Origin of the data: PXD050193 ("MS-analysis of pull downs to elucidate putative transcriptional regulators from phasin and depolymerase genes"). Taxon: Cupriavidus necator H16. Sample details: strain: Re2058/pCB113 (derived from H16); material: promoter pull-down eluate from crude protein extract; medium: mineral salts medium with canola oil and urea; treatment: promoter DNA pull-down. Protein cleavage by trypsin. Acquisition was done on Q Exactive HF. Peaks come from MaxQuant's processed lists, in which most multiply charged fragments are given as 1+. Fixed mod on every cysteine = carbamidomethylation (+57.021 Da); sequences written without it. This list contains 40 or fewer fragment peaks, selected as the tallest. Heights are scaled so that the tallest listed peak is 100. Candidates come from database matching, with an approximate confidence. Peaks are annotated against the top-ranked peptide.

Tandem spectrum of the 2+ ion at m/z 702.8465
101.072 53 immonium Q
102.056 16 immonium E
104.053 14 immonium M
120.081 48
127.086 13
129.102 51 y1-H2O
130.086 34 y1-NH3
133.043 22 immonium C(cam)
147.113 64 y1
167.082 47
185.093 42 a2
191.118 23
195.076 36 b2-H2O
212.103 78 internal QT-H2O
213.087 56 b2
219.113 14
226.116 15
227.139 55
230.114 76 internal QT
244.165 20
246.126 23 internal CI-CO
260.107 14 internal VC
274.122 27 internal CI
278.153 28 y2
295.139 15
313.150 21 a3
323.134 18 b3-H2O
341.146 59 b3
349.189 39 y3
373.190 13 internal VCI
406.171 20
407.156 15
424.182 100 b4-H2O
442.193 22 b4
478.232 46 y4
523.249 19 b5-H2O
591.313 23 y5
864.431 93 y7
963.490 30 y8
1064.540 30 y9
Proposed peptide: [Delta:H(2)C(2)]-EGQTVCIIEAMK (probable)
Bonds covered: 9 of 11; Protein match: Biotin carboxyl carrier protein of acetyl-CoA carboxylase (accB, Q0K6X5); Position in protein: 110-121; Measured neutral mass: 1403.678 Da